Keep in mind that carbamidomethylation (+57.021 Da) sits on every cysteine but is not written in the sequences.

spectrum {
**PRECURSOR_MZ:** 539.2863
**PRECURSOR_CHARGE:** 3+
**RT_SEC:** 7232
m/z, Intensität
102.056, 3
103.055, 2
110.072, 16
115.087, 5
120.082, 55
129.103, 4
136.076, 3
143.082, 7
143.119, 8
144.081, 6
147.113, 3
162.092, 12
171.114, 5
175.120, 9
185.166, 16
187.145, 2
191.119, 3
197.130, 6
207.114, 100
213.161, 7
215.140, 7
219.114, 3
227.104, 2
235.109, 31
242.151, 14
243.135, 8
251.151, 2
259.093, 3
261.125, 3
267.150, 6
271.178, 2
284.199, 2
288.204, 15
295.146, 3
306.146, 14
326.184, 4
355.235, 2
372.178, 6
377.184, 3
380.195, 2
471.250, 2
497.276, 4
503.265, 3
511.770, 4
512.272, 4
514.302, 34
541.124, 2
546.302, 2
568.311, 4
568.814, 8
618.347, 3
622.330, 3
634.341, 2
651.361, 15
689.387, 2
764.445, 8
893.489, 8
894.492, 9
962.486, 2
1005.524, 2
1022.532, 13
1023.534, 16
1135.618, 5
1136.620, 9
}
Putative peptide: IVFFFTEIDDNKK
ID confidence: tentative
Also possible: none found
Precursor neutral mass: 1614.837 Da
Assigned peaks:
F immonium	120.08
a2	185.17
b2	213.16
y1-H2O	129.10
E immonium	102.06
y1	147.11
y8	962.49

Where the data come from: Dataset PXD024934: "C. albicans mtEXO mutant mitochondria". Sample from Candida albicans. Experimental condition: material: isolated mitochondria; extract: FASP trypsin digest. Proteolysis was carried out with trypsin. MS/MS on LTQ Orbitrap Elite, fragmentation by HCD.